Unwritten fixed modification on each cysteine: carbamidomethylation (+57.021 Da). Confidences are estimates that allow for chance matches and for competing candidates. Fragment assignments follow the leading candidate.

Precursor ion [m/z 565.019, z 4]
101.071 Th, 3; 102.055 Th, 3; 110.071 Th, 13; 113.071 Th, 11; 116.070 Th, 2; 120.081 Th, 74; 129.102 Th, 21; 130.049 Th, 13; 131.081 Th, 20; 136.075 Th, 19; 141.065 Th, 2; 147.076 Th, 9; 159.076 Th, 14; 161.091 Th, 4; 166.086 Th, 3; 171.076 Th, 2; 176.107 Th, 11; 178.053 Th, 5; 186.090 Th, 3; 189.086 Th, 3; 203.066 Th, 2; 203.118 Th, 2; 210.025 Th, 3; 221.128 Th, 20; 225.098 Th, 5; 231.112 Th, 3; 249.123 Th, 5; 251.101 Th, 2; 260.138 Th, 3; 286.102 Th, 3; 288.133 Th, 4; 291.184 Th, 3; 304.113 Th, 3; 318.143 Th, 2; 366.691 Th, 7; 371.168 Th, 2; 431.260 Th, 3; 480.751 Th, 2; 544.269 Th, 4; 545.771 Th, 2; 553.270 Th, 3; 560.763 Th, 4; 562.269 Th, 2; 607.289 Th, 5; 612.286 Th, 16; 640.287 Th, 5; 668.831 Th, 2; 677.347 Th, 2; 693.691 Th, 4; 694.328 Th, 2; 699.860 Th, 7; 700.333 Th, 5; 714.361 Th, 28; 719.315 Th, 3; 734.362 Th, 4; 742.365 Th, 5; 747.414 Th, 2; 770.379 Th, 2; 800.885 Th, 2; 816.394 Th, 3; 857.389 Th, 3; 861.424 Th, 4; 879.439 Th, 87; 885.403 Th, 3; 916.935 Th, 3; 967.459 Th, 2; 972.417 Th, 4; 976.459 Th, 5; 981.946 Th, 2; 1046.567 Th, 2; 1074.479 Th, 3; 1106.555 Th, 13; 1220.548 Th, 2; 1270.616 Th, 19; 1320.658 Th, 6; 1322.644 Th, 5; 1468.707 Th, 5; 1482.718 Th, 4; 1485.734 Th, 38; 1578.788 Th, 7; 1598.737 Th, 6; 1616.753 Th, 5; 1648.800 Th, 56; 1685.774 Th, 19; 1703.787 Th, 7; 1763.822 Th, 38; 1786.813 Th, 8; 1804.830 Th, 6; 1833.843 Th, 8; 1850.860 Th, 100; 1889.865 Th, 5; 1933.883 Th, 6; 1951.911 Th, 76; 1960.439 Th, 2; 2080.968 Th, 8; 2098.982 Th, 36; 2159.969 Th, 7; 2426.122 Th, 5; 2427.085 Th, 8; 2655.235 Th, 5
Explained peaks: 166.086 = y1 +F, 879.439 = y7, 1270.616 = y10 +YLD, 699.860 = y11^2 +K, 1485.734 = y12 +S, 1648.800 = y13 +Y, 1763.822 = y14 +D, 1850.860 = y15 +S, 1951.911 = y16 +T, 976.459 = y16^2, 2098.982 = y17 +F, 700.333 = y17^3, 159.076 = b2 +GT, 861.424 = y7-H2O, 545.771 = y9-NH3^2, 1468.707 = y12-NH3, 734.362 = y12-H2O^2, 816.394 = y13-NH3^2, 1833.843 = y15-NH3, 916.935 = y15-H2O^2, 1933.883 = y16-H2O, 967.459 = y16-H2O^2, 2080.968 = y17-H2O, 141.065 = b2-H2O, 288.133 = b3-H2O, 131.081 = a2, 560.763 = precursor-NH3^4, 161.091 = internal-TS-CO, 171.076 = internal-TS-H2O, 189.086 = internal-TS, 203.066 = internal-SD, 221.128 = internal-TF-CO, 231.112 = internal-TF-H2O, 249.123 = internal-TF, 251.101 = internal-YS, 286.102 = internal-TSD-H2O, 304.113 = internal-TSD, 101.071 = immonium Q, 120.081 = immonium F, 136.075 = immonium Y
Peptide call: GTFTSDYSKYLDSRRAQDF (prob. 0.99)
Modified residues: none; Calculated monoisotopic mass: 2256.0447 Da; Explained intensity: 67%; Bond coverage: 10 of 18; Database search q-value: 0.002

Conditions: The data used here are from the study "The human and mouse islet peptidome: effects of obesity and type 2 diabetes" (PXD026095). The study covers Homo sapiens and Mus musculus. Note that the peptides were measured with no protease digestion. Data acquired on Q Exactive.